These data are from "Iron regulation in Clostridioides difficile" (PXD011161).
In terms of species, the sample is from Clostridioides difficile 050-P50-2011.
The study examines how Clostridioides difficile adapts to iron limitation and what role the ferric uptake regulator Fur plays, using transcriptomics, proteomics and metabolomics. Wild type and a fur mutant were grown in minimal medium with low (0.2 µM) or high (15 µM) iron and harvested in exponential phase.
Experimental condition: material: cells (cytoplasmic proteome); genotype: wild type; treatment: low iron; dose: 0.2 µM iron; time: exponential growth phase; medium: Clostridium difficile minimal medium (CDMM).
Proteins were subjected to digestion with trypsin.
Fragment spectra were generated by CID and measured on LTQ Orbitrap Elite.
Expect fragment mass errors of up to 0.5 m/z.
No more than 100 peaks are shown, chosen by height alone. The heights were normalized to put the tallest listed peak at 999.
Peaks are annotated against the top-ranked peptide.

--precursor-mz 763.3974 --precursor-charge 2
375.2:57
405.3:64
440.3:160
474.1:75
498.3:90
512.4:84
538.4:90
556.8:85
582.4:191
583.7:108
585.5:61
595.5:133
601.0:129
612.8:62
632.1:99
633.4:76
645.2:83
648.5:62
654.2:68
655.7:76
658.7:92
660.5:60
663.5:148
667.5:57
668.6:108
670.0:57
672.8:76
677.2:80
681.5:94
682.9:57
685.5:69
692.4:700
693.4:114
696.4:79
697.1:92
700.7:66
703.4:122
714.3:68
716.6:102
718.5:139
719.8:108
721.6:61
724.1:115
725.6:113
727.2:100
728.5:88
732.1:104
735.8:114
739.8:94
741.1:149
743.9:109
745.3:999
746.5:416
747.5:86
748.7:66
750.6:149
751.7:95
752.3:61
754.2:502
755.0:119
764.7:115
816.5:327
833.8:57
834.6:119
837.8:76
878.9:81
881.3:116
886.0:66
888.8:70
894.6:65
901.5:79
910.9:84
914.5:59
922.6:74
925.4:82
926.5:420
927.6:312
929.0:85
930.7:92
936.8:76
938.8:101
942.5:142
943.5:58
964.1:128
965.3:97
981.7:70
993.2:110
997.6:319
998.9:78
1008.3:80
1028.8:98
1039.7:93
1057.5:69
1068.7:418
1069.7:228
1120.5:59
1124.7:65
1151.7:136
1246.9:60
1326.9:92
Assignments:
ion	m/z
y(3)	375.2
b(5)-18	440.3
y(4)	538.4
y(5)	595.5
y(13)^2	663.5
y(6)	692.4
y(6) 13C	693.4
prec-18^2	754.2
b(9)-18	816.5
b(9)	834.6
y(8)	926.5
y(8) 13C	927.6
y(9)	997.6
y(10)	1068.7
y(10) 13C	1069.7
b(12)	1151.7
b(13)-18	1246.9
Best candidate: TVSGIAAYAPGYLDK
Estimated probability: 99%
Modifications: none
Monoisotopic mass: 1524.7824 Da
Matched intensity: 33%
Bonds covered: 8 of 14
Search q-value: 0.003
Precursor neutral mass: 1524.780 Da
Residues the ladder does not order: T1-V2, S3-I5, Y8-A9, L13-K15